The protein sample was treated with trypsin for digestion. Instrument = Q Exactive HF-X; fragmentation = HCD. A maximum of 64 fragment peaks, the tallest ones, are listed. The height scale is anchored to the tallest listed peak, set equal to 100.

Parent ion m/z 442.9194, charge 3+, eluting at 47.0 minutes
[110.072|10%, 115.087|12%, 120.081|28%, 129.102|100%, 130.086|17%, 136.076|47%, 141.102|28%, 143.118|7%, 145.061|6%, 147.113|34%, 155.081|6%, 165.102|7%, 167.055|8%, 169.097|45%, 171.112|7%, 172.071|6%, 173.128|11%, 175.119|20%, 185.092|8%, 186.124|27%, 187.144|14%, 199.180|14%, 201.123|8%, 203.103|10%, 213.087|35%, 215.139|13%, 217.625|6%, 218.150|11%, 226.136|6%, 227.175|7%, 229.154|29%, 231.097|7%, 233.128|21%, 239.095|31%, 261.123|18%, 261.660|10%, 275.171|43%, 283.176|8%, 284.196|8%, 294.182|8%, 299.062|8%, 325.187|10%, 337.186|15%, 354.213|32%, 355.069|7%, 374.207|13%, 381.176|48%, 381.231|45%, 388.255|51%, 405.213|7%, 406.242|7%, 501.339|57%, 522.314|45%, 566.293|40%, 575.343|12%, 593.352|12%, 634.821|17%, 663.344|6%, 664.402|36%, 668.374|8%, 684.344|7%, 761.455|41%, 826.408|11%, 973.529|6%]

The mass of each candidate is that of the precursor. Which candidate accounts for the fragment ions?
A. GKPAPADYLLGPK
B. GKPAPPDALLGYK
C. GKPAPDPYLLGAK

C
How many b and y ions match? 7 for A, 8 for B and 16 for C.

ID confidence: 99%
Peak annotations: [(147.113, "y1"), (218.150, "y2"), (275.171, "y3"), (388.255, "y4"), (501.339, "y5"), (664.402, "y6"), (761.455, "y7"), (381.231, "y7²⁺"), (973.529, "y9"), (186.124, "b2"), (283.176, "b3"), (354.213, "b4"), (226.136, "b5²⁺"), (566.293, "b6"), (663.344, "b7"), (826.408, "b8"), (129.102, "y1-H2O"), (130.086, "y1-NH3"), (201.123, "y2-NH3"), (169.097, "b2-NH3"), (337.186, "b4-NH3"), (217.625, "b5-NH3²⁺"), (143.118, "int(LG-CO)"), (171.112, "int(LG)"), (185.092, "int(PD-CO)"), (199.180, "int(LL-CO)"), (213.087, "int(PD)"), (227.175, "int(LL)"), (233.128, "int(PY-CO)"), (261.123, "int(PY)"), (284.196, "int(LLG)"), (374.207, "int(PYL)"), (381.176, "int(PAPD)"), (136.076, "immonium Y")]